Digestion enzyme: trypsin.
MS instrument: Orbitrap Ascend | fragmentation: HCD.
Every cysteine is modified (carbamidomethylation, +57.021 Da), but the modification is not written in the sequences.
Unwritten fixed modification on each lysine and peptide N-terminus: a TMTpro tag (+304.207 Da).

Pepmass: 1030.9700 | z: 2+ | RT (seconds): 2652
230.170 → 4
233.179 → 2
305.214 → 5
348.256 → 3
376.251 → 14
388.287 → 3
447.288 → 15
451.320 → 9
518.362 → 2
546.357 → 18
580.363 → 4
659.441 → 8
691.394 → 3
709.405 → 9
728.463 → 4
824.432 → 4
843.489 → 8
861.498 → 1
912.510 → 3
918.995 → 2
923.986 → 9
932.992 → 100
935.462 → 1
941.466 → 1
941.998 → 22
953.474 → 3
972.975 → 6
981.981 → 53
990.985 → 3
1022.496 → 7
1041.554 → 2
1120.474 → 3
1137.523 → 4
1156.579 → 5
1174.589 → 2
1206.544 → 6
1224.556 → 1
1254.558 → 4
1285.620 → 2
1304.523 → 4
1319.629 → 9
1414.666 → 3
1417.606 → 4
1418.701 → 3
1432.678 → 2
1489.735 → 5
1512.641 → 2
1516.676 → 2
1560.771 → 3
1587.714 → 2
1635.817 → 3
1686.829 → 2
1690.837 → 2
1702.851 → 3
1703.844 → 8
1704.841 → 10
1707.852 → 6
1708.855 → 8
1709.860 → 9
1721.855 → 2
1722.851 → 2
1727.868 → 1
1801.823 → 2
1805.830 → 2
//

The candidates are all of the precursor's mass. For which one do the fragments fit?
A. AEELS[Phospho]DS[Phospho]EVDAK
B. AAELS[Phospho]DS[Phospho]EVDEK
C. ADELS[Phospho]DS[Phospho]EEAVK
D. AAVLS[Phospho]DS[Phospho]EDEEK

The peptide is AAVLS[Phospho]DS[Phospho]EDEEK (D).

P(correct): 99%
What each peak is:
305.214: tag ion
348.256: a1
376.251: b1
447.288: b2
451.320: y1
518.362: a3
546.357: b3
580.363: y2
659.441: b4
691.394: y3-H2O
709.405: y3
728.463: b5-H3PO4
824.432: y4
843.489: b6-H3PO4
935.462: y5-H2O
941.466: b6
953.474: y5
981.981: p-H3PO4^2
1022.496: y6-H3PO4
1120.474: y6
1137.523: y7-H3PO4
1254.558: b9-H3PO4
1304.523: y8-H3PO4
1417.606: y9-H3PO4
1512.641: b11-H3PO4
1516.676: y10-H3PO4
1587.714: y11-H3PO4